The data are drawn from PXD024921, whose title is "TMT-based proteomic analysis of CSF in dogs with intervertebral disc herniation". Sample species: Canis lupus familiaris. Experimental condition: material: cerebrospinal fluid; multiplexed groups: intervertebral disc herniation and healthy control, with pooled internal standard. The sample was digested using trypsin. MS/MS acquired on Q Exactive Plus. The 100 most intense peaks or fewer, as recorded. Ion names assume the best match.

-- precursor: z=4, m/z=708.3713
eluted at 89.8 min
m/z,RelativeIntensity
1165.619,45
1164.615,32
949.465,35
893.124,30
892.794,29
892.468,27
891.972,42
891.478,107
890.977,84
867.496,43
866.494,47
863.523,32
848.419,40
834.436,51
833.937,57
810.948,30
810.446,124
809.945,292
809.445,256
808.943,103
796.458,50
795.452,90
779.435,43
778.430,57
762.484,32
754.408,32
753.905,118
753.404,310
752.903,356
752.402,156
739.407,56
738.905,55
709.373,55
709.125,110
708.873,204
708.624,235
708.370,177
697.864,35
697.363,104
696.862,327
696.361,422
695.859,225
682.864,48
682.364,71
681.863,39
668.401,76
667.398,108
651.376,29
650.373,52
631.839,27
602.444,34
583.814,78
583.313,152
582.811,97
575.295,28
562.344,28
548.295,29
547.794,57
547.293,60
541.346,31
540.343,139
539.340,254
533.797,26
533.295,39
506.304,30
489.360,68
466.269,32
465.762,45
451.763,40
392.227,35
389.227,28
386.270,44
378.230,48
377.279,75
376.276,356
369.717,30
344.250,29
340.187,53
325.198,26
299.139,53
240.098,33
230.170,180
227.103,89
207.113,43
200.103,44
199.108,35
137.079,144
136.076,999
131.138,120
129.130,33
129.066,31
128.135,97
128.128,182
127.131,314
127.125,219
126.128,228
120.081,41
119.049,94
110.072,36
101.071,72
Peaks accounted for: no assignments
Best match: no confident match
Neutral mass: 2829.456 Da